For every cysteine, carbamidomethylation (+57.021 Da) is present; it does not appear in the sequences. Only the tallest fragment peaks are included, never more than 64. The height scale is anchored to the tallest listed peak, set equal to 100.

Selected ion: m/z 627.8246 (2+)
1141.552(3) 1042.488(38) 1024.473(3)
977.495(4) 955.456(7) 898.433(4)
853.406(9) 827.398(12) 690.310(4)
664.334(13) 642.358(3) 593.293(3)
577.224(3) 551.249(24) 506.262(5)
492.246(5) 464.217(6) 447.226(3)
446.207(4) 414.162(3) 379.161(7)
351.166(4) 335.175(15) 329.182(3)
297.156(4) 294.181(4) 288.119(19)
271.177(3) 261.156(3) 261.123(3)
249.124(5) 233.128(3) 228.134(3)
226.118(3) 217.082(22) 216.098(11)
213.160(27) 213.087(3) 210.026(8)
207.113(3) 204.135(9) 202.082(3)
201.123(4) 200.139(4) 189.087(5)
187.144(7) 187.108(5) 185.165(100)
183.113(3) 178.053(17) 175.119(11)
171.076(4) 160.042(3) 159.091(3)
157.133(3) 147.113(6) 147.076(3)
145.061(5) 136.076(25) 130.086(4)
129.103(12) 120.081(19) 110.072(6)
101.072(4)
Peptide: LVSGAYLSEMGK
Confidence: 0.99
Other possibilities: none
Chemical formula: C55H91N13O18S
Bonds covered: 11 of 11
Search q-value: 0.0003
Observed mass: 1253.635 Da
Fragment matches: 185.165 a2, 1042.488 y10, 213.160 b2, 136.076 Y immonium, 551.249 y5, 217.082 internal SE, 335.175 y3, 664.334 y6, 129.103 y1-H2O, 827.398 y7, 216.098 internal SGA, 204.135 y2, 955.456 y9, 379.161 internal SGAY, 464.217 y4, 147.113 y1, 145.061 internal SG, 189.087 internal SE-CO, 187.108 y2-NH3, 446.207 y4-H2O, 130.086 y1-NH3, 201.123 internal LS, 898.433 y8, 1141.552 y11, 1024.473 y10-H2O, 183.113 internal LS-H2O

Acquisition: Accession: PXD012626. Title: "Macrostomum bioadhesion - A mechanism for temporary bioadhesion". The origin of the sample is Macrostomum lignano. Sample conditions: strain: DV1; material: tail tissue; extract: deglycosylated. Protease used: trypsin. MS/MS on Q Exactive, fragmentation by HCD.